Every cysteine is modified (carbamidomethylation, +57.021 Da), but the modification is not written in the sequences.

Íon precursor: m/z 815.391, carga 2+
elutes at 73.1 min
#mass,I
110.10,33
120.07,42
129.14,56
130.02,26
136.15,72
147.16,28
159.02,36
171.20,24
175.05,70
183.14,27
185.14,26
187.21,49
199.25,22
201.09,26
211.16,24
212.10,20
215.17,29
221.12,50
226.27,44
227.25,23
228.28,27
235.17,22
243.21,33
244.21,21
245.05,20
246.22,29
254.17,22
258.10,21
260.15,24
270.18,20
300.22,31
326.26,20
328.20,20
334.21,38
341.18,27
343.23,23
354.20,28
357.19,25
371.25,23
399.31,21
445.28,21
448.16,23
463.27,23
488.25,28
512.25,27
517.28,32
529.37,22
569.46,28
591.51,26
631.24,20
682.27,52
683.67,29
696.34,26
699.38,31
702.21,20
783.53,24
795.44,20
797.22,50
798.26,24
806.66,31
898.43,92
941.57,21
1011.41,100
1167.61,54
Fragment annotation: 175.05 = y1+, 221.12 = b2+, 334.21 = b3+, 399.31 = y7++, 445.28 = b4-H2O+, 448.16 = y4+, 463.27 = b4+, 682.27 = y6+, 797.22 = y7+, 798.26 = y7+ isotope, 806.66 = parent-H2O++, 898.43 = y8+, 1011.41 = y9+, 1167.61 = y11+
Top candidate: YGLEGVLTDAYTGDR - 99%
Chemical formula: C71H108N18O26
Monoisotopic mass: 1628.7682 Da
Neutral mass: 1628.767 Da
Residues the ladder does not order: Y1-G2, G5-V6, A10-Y11, T12-D14

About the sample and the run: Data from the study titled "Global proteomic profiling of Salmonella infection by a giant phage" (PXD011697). Organism(s): Salmonella phage SPN3US. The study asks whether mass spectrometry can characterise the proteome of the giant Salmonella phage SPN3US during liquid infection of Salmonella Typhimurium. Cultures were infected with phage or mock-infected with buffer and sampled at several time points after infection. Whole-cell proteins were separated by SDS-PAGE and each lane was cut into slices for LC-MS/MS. Recorded for this sample: material: cells; medium: M9CA medium with glucose. The sample was digested using trypsin. Data acquired on Orbitrap Fusion Lumos. Fragment masses are of low resolution, good to about 0.5 m/z.